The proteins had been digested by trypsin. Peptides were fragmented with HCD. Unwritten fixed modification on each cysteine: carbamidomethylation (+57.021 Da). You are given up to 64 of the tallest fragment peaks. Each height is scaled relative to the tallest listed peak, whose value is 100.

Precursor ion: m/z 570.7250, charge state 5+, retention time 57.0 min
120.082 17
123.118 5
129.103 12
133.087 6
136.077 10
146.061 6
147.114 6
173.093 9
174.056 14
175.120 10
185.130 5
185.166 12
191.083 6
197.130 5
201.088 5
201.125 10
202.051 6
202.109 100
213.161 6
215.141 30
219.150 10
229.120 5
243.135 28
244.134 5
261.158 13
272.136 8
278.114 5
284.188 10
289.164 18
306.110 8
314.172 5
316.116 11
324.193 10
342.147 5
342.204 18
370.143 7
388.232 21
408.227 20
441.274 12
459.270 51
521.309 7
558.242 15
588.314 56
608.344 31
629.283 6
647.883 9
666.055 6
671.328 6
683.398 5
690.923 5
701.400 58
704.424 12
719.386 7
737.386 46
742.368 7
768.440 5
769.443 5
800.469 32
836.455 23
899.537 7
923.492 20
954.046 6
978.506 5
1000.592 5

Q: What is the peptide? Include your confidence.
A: LEAEDIALTATSQKHKLTVVLEAVNR
Match probability: 99%

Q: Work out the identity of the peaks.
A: 701.400 = y6 | 588.314 = y5 | 459.270 = y4 | 800.469 = y7 | 215.141 = a2 | 243.135 = b2 | 388.232 = y3 | 342.204 = internal VLE | 289.164 = y2 | 558.242 = b5 | 185.166 = internal VL-CO | 441.274 = internal VVLE | 316.116 = internal AED | 324.193 = internal VLE-H2O | 175.120 = y1 | 201.125 = internal TV | 173.093 = internal TA | 272.136 = y2-NH3 | 899.537 = y8 | 742.368 = b7 | 671.328 = b6 | 213.161 = internal VL | 1000.592 = y9 | 229.120 = internal DI | 201.088 = internal EA | 314.172 = b3 | 185.130 = internal IA

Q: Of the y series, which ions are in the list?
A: y1, y2, y3, y4, y5, y6, y7, y8 and y9.

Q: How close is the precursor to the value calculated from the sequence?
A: Since the calculated m/z is 570.7204, the error works out to +8.0 ppm.

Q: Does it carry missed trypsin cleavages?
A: Yes, 2: after K14 and K16.

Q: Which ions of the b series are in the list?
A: b2, b3, b5, b6 and b7.